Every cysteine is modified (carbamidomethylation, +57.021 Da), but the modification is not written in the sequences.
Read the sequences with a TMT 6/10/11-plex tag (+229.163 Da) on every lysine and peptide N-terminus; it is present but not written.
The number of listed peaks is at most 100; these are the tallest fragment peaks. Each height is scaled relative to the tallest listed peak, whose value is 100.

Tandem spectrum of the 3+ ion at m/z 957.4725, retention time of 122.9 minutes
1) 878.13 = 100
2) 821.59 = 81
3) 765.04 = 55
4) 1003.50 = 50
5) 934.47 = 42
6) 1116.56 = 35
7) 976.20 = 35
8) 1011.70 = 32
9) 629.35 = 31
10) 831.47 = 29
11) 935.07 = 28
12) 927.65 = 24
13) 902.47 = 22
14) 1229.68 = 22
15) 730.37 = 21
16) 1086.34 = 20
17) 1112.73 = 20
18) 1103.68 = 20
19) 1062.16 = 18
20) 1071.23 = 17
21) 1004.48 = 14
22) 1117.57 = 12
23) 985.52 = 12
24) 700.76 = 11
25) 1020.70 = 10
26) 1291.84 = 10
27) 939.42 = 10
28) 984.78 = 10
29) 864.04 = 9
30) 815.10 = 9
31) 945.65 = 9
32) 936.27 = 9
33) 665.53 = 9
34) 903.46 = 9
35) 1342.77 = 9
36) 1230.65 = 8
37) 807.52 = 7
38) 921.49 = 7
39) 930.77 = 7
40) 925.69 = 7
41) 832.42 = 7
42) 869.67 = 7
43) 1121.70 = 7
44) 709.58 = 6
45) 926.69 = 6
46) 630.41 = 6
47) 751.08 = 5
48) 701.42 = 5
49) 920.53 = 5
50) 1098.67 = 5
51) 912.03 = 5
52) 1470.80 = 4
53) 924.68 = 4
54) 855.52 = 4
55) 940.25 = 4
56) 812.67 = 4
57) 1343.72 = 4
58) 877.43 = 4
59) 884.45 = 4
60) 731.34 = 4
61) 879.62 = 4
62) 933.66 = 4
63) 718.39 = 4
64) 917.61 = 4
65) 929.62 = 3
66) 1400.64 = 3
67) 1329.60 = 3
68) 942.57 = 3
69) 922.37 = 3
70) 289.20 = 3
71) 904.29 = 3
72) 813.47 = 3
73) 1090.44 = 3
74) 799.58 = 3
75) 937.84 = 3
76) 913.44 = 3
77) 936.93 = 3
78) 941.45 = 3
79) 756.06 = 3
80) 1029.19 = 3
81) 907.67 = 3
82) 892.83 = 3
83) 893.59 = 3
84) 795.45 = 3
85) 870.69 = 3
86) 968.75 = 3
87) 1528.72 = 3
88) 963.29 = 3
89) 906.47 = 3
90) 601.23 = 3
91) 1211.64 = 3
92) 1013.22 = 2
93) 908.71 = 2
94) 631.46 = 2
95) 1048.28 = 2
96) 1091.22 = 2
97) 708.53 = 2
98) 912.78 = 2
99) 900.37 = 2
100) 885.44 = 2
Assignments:
289.20,y3
629.35,y6
630.41,y6 13C
665.53,b9²⁺
700.76,b10²⁺
718.39,b4
730.37,y7
731.34,y7 13C
765.04,b11²⁺
821.59,b12²⁺
831.47,y8
832.42,y8 13C
855.52,b5
878.13,b13²⁺
884.45,y9-H2O
902.47,y9
903.46,y9 13C
934.47,b14²⁺
976.20,b15-H2O²⁺
984.78,b15²⁺
1003.50,y10
1004.48,y10 13C
1011.70,b16-H2O²⁺
1020.70,b16²⁺
1062.16,b17-H2O²⁺
1071.23,b17²⁺
1098.67,y11-H2O
1112.73,b18-H2O²⁺
1116.56,y11
1117.57,y11 13C
1121.70,b18²⁺
1211.64,y12-H2O
1229.68,y12
1230.65,y12 13C
1291.84,b21²⁺
1329.60,b9
1342.77,y13
1343.72,y13 13C
1400.64,b10
1470.80,y14
1528.72,b11
Matches:
1) CQLSHEGCQAQLLITATTPQDGGR (0.99)
PTMs: only the fixed ones | Monoisotopic mass: 2869.4014 Da | Matched intensity: 70% | Bond coverage: 13 of 23 | Source protein: Obscurin (Obscn, A2AAJ9) | Observed mass: 2869.396 Da

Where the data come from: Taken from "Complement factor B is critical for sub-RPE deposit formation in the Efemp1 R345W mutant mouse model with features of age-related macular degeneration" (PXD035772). Source organism: Mus musculus. Proteolysis: trypsin. Data were collected with CID fragmentation on Orbitrap Fusion Lumos. Low-resolution MS/MS; allow 0.5 m/z on fragment masses.